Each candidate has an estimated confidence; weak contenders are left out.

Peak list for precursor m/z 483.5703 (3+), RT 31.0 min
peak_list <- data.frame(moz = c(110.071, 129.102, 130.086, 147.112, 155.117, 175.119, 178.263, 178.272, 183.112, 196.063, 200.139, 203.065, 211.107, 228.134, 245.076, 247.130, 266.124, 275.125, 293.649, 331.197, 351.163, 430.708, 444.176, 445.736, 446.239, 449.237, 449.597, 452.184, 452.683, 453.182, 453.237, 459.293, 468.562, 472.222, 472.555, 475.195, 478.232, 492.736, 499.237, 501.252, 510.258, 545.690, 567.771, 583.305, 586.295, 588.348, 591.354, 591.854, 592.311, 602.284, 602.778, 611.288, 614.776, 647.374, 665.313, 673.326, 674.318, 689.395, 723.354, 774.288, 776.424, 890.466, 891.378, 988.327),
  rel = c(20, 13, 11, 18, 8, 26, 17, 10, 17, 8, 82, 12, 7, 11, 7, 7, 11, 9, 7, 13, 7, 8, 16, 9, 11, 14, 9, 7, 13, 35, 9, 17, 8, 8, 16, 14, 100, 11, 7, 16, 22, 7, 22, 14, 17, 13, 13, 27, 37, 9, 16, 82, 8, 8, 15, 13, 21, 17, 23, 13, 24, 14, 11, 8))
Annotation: 147.112: y1, 331.197: y3, 588.348: y5, 689.395: y6, 776.424: y7, 890.466: y8, 445.736: y8 2+, 510.258: y9 2+, 567.771: y10 2+, 611.288: y11 2+, 228.134: b2, 129.102: y1-H2O, 130.086: y1-NH3, 501.252: y9-H2O 2+, 602.284: y11-H2O 2+, 602.778: y11-NH3 2+, 211.107: b2-NH3, 200.139: a2
Proposed sequence: NLSDENSTTRPSK 99%
Elemental formula: C57H97N19O25
Error: -0.8 ppm
Intensity explained: 36%
Backbone bonds with an ion: 9 of 12
Protein: Shugoshin (SGO1, Q08490)
Taxon: Saccharomyces cerevisiae
Observed mass: 1447.689 Da
Peptide ends: one end was not made by the enzyme

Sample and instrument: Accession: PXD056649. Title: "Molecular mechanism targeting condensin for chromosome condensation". The specimen is from Saccharomyces cerevisiae. Enzyme used for proteolysis: trypsin. Measurements were performed with Orbitrap Fusion Lumos as the instrument.